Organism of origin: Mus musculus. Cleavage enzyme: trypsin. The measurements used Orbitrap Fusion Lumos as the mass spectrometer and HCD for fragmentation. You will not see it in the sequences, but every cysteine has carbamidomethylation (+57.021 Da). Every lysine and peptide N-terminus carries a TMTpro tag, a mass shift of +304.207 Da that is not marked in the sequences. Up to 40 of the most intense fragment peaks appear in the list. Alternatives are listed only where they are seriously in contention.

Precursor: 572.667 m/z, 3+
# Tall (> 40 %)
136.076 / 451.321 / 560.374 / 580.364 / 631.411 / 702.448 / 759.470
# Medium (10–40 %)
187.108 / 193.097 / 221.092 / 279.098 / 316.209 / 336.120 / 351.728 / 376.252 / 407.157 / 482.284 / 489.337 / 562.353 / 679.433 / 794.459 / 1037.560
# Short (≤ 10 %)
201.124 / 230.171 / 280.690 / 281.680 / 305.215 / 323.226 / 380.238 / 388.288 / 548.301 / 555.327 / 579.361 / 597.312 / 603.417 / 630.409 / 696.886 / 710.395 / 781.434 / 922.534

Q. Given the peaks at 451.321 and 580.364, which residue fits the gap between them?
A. Gap of 129.043 observed, consistent with residue mass 129.043 for glutamate (E).

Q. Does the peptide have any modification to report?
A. No, nothing to report.

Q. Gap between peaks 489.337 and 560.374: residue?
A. The observed gap, 71.037, agrees with the residue mass of alanine (A), 71.037.

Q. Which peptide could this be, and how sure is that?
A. ALAAAGYDVEK
Assignment confidence: 0.99

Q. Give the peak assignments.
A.
451.32  y1
580.36  y2
679.43  y3
794.46  y4
376.25  b1
489.34  b2
560.37  b3
631.41  b4
702.45  b5
759.47  b6
922.53  b7
1037.56  b8
562.35  y2-H2O
281.68  y2-H2O²⁺
603.42  a4
193.10  internal-GY-CO
221.09  internal-GY
279.10  internal-YD
336.12  internal-GYD
407.16  internal-AGYD
136.08  Imm-Y
305.22  intact tag

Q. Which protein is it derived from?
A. Histone H1.2 (H1-2, P15864), residues 65 to 75 (shared; other genes: 4).

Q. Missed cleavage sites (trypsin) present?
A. The peptide contains none.

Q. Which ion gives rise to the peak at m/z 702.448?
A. Ion: b5. m/z: 702.448. Corresponds to the first 5 residues (ALAAA), charge 1+.

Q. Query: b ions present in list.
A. b1, b2, b3, b4, b5, b6, b7 and b8.